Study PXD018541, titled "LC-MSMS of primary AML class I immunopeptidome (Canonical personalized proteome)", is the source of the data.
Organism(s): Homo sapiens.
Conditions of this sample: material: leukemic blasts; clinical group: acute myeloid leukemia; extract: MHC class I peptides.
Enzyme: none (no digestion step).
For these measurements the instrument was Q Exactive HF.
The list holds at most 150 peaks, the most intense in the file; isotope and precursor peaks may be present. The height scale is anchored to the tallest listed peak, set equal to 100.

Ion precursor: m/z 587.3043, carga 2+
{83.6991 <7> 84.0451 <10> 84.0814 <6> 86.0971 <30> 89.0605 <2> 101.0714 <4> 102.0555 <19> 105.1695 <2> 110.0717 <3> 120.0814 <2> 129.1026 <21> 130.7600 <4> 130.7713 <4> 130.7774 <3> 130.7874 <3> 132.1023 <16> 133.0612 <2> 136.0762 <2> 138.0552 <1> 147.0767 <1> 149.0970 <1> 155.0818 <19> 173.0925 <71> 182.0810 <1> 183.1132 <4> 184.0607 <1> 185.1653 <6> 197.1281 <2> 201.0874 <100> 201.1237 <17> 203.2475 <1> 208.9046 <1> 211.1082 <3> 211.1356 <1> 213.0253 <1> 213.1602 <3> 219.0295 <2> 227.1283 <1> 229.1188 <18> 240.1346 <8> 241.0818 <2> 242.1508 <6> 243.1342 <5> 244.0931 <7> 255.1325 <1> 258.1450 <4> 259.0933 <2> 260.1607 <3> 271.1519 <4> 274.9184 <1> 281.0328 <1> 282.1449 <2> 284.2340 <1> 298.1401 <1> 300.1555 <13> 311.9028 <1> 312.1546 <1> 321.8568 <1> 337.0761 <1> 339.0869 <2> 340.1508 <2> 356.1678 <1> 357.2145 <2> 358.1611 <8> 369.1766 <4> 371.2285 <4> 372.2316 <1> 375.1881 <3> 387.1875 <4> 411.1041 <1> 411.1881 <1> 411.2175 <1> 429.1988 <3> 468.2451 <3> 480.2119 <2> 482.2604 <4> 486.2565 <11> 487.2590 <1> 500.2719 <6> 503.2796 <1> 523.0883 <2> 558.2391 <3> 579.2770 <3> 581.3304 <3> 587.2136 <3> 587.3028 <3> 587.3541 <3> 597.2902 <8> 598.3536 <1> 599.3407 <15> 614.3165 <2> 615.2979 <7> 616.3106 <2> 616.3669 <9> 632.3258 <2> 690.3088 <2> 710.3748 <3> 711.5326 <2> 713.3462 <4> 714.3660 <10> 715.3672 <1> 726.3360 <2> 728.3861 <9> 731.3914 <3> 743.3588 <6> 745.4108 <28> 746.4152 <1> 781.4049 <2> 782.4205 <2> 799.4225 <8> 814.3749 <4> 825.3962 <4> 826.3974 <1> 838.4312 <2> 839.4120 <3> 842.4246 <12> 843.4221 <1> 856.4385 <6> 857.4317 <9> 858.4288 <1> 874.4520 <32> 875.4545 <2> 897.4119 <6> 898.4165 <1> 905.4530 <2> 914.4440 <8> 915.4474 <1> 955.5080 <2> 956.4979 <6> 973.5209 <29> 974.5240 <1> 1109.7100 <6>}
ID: AEVEEKIDQL
Est. probability: 99%
Modified residues: none; Monoisotopic mass: 1172.5925 Da; Precursor error: +1.3 ppm; Share of listed intensity explained: 70%; Protein match: Sorting nexin-2 (SNX2, O60749); Location: 368-377; Residues whose order the peaks leave open: A1-E2, K6-I7
Identified fragments: 201.09 is b2, 173.09 is a2, 874.45 is y7, 86.10 is imm L/I, 973.52 is y8, 745.41 is y6, 102.06 is imm E, 229.12 is EV internal, 201.12 is EV-28 internal, 132.10 is y1, 599.34 is y5-17, 300.16 is b3, 486.26 is VEEK internal, 84.05 is imm E-18, 616.37 is y5, 857.43 is y7-17, 728.39 is y6-17, 240.13 is EK-18 internal, 799.42 is b7, 914.44 is b8, 358.16 is y3-17, 244.09 is DQ internal, 242.15 is y2-18, 856.44 is y7-18, 84.08 is imm K-17, 956.50 is y8-17, 500.27 is EEKI internal, 243.13 is y2-17, 101.07 is imm Q, 371.23 is EKI internal, 369.18 is EEK-18 internal, 387.19 is EEK internal, 258.15 is EK internal, 260.16 is y2, 375.19 is y3, 429.20 is b4, 558.24 is b5, 211.11 is EV-18 internal, 587.30 is parent^2, 259.09 is EE internal, 357.21 is KID internal, 955.51 is y8-18, 781.40 is b7-18, 241.08 is EE-18 internal, 875.45 is y7 isotope, 282.14 is b3-18, 411.19 is b4-18, 598.35 is y5-18, 372.23 is EKI internal isotope, 858.43 is y7-17 isotope, 974.52 is y8 isotope, 487.26 is VEEK internal isotope, 746.42 is y6 isotope, 915.45 is b8 isotope